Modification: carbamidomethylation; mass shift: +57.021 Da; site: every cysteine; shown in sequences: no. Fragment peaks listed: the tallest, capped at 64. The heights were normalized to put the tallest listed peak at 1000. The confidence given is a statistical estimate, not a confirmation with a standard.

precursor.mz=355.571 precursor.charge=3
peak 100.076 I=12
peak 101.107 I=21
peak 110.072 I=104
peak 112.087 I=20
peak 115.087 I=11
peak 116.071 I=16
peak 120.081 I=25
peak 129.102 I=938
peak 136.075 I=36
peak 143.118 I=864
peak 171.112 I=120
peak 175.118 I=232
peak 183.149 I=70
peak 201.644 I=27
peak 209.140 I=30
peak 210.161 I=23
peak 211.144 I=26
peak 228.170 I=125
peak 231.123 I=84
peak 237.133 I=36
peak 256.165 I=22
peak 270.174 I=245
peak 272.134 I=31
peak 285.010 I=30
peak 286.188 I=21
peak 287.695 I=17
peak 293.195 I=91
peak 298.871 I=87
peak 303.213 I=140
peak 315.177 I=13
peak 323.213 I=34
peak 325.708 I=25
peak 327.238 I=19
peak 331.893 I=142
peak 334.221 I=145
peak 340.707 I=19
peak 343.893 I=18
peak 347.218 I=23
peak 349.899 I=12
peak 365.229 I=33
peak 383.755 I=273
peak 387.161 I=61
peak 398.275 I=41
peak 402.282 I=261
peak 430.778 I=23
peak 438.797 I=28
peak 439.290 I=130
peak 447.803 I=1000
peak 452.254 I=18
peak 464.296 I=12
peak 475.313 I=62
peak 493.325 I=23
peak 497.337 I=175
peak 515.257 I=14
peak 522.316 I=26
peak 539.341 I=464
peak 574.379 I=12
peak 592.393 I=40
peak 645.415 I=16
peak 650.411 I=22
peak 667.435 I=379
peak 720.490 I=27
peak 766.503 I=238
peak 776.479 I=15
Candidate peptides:
#1 AVKVKHVKR | secure, 99%
Formula: C48H89N17O10
Monoisotopic mass: 1063.6978 Da
Matched intensity: 75%
Cleavages seen: 8 of 8
From protein: CXXC-type zinc finger protein 1 (CXXC1, Q9P0U4)
Protein's organism: Homo sapiens
Neutral mass: 1063.691 Da
Residues the ladder does not order: none
Assignments: 101.107 = immonium K, 110.072 = immonium H, 112.087 = immonium R-NH3, 143.118 = a2, 171.112 = b2, 175.118 = y1, 201.644 = y3^2, 209.140 = int HV-CO, 228.170 = int VK, 237.133 = int HV, 270.174 = y4^2, 286.188 = y2-NH3, 298.871 = y7^3, 303.213 = y2, 323.213 = b6-H2O^2, 325.708 = y5-NH3^2, 327.238 = int VKV, 331.893 = y8^3, 334.221 = y5^2, 349.899 = p-NH3^3, 365.229 = int VKH, 383.755 = y6^2, 398.275 = b4, 402.282 = y3, 439.290 = y7-NH3^2, 447.803 = y7^2, 464.296 = int VKHV, 493.325 = int KVKH, 497.337 = y8^2, 522.316 = y4-NH3, 539.341 = y4, 645.415 = b6-H2O, 650.411 = y5-NH3, 667.435 = y5, 766.503 = y6

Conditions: Sample origin: Homo sapiens. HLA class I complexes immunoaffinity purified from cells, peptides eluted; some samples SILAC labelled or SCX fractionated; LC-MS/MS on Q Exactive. Conditions of this sample: strain: HCC1143; material: cells; extract: HLA class I bound peptides (immunoprecipitation); method: Q Exactive. Fragmentation mode: HCD.